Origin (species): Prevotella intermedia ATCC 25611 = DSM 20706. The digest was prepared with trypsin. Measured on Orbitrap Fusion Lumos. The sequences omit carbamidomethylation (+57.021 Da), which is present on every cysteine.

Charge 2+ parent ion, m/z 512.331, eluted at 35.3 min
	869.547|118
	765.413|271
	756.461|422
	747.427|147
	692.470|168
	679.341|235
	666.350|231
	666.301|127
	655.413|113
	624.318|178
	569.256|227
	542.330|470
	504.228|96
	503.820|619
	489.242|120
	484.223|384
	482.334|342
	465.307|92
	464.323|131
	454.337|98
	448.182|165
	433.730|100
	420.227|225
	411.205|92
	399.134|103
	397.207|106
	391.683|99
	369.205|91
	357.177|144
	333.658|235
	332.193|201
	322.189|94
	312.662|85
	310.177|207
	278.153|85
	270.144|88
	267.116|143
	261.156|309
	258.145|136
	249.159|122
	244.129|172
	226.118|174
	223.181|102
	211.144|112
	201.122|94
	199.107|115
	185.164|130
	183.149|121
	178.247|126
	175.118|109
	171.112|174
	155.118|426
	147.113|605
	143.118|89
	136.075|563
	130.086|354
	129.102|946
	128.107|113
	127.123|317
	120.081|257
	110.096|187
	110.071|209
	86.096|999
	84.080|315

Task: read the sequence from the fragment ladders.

A neutral mass of 1022.647 Da follows from the precursor at m/z 512.331 with charge 2+.

y ions: C-terminus first, starting mass water plus a proton (19.018):
y1 147.113: +128.095 = K
y2 261.156: +114.043 = N
y3 332.193: +71.037 = A
y5 542.330: +210.137 = maybe L/I + P; order not shown
y6 655.413: +113.083 = L/I
y7 756.461: +101.048 = T
y8 869.547: +113.086 = L/I
Beyond the last y ion, up to the whole peptide (MH+): 154.11 = K with the terminal +26.02

The b ions, taken from the N-terminus, build up from a proton (1.007):
b1 155.118: +154.111 = K with the terminal +26.02
b ion 482.334: +327.216 = a stretch that the mass alone does not identify
b ion 692.470: +210.136 = maybe L/I + P; order not shown
Gap between the last b ion and the whole peptide (MH+, less water): 313.17 = a stretch that the mass alone does not identify

Putting the steps together: [+26.0157]-KLTL<210.136>ANK. This is not a full sequence. Mass does not tell L from I, so L stands for either.

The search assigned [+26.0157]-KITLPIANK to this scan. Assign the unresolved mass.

- PI: calculated 210.137, observed 210.136
Calculated mass 1022.649 Da; observed 1022.647 Da.

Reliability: good
Identified fragments: 84.080 -> imm. K-NH3, 86.096 -> imm. L/I, 127.123 -> a1, 129.102 -> y1-H2O, 130.086 -> y1-NH3, 147.113 -> y1, 155.118 -> b1, 183.149 -> internal LP-CO, 211.144 -> internal LP, 244.129 -> y2-NH3, 261.156 -> y2, 332.193 -> y3, 454.337 -> a4, 464.323 -> b4-H2O, 465.307 -> b4-NH3, 482.334 -> b4, 503.820 -> p-NH3²⁺, 542.330 -> y5, 655.413 -> y6, 692.470 -> b6, 756.461 -> y7, 869.547 -> y8